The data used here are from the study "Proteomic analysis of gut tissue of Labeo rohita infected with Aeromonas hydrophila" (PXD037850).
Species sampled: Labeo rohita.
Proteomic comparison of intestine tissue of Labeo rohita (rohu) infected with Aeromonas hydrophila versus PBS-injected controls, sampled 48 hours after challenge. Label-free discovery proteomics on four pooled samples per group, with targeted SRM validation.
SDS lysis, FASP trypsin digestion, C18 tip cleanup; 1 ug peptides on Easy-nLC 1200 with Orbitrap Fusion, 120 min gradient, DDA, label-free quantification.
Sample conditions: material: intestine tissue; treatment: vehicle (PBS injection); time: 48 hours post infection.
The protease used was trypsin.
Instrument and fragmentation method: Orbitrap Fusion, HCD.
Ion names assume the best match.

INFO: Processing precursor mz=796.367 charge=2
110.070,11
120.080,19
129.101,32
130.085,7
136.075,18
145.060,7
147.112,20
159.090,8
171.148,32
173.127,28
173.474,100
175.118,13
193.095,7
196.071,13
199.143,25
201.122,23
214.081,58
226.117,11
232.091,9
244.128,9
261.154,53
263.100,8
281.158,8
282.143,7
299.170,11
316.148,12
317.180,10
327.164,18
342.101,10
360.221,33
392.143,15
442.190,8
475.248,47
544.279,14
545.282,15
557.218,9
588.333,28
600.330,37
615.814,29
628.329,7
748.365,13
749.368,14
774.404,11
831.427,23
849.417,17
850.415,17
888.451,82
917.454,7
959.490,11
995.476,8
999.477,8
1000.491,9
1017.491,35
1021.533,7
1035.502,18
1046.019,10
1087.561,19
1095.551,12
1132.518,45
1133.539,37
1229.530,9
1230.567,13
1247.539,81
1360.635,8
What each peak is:
147.112,y1 +K
261.154,y2 +N
360.221,y3 +V
475.248,y4 +D
588.333,y5 +L
774.404,y6 +W
831.427,y7 +G
888.451,y8 +G
1017.491,y9 +E
1132.518,y10 +D
1247.539,y11 +D
1360.635,y12 +L
145.060,b2 +GS
232.091,b3 +S
129.101,y1-H2O
130.085,y1-NH3
244.128,y2-NH3
999.477,y9-H2O
1229.530,y11-H2O
214.081,b3-H2O
327.164,b4-H2O
442.190,b5-H2O
557.218,b6-H2O
173.127,int. SL-CO
201.122,int. SL
316.148,int. SLD
159.090,imm. W
Peptide: GSSLDDEGGWLDVNK
Estimated confidence: 0.99
Modified residues: none; Monoisotopic mass: 1590.7162 Da; Cleavages seen: 13 of 14; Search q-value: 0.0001; Order not shown by the fragments: G1-S2